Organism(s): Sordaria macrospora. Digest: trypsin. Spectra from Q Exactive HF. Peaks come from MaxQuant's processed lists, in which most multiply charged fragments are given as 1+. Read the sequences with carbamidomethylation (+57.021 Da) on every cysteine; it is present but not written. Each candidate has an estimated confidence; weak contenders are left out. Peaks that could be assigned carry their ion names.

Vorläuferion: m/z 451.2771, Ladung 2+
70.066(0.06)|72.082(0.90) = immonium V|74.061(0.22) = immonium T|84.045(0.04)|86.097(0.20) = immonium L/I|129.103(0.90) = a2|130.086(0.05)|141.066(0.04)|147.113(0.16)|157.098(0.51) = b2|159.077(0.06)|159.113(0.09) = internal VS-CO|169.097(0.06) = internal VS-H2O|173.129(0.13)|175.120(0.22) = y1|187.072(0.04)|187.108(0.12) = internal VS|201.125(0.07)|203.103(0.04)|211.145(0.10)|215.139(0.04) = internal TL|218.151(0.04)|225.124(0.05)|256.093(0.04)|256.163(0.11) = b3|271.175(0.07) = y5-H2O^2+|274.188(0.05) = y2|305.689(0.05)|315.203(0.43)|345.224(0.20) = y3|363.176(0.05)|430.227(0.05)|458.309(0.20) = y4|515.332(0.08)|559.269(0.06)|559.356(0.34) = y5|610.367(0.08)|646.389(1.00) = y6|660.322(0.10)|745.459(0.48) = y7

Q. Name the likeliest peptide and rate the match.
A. GVVSTLAVR (secure)

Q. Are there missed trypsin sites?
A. There are none.

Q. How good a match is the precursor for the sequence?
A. The deviation from the calculated m/z of 451.2769 is +0.4 ppm.